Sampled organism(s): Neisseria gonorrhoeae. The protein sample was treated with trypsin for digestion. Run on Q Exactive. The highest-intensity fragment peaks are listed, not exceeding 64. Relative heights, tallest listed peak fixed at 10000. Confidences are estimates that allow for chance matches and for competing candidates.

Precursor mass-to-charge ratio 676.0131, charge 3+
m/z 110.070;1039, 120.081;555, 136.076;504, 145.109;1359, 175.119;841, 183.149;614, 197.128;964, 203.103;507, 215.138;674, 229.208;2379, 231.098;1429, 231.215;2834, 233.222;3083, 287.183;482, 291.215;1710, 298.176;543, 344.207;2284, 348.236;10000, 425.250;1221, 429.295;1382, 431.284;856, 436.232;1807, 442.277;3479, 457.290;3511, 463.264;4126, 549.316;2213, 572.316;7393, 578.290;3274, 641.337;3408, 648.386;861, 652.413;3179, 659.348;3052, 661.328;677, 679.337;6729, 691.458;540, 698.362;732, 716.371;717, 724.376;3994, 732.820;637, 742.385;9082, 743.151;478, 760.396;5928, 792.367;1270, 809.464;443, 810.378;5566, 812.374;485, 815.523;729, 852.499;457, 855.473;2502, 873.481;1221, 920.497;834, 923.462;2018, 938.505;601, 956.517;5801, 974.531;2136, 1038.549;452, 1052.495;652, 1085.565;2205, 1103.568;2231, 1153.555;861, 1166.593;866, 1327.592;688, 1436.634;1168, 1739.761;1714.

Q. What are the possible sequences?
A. (itraq4)-AAGIDSTITEIMTDN(deam)GK(itraq4) [99%]

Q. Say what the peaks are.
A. 348.236 (y2), 742.385 (b7-H2O), 572.316 (b5), 679.337 (y5), 760.396 (b7), 956.517 (b9-H2O), 810.378 (y6), 463.264 (y3), 457.290 (b4), 641.337 (b6-H2O), 578.290 (y4), 659.348 (b6), 855.473 (b8-H2O), 344.207 (b3), 1103.568 (b10), 1085.565 (b10-H2O), 974.531 (b9), 923.462 (y7), 291.215 (y1), 231.098 (internal TE), 429.295 (a4), 145.109 (intact tag), 792.367 (y6-H2O), 873.481 (b8), 197.128 (internal TI-H2O), 1153.555 (y9), 661.328 (y5-H2O), 215.138 (internal TI), 1052.495 (y8), 203.103 (internal TE-CO), 287.183 (b2)